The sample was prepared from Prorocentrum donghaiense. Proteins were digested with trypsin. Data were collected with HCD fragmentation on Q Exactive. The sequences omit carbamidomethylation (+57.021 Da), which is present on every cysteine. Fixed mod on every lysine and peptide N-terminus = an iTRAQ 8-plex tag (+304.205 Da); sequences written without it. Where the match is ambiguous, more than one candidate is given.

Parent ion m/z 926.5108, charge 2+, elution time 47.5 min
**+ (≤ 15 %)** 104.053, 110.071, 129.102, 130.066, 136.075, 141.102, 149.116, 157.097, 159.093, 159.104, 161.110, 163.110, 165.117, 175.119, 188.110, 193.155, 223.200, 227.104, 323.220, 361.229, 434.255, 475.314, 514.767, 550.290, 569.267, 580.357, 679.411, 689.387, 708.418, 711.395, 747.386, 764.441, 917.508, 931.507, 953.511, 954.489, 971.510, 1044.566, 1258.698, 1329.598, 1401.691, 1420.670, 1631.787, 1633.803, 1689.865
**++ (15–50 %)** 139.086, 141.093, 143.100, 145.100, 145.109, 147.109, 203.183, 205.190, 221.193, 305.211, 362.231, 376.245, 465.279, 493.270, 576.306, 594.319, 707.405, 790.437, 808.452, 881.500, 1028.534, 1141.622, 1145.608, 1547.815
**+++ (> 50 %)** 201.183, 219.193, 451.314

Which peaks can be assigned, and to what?
* 451.314 = y1
* 580.357 = y2
* 711.395 = y3
* 881.500 = y5
* 1044.566 = y6
* 1145.608 = y7
* 1258.698 = y8
* 362.231 = b1
* 493.270 = b2
* 594.319 = b3
* 707.405 = b4
* 808.452 = b5
* 971.510 = b6
* 1028.534 = b7
* 1141.622 = b8
* 1401.691 = b10
* 576.306 = b3-H2O
* 689.387 = b4-H2O
* 790.437 = b5-H2O
* 953.511 = b6-H2O
* 465.279 = a2
* 679.411 = a4
* 917.508 = parent-H2O++
* 104.053 = M immonium
* 136.075 = Y immonium
* 305.211 = whole tag

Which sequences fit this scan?
GMTITYGLMEK
Confidence: 0.99

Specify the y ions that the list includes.
y1, y2, y3, y5, y6, y7 and y8.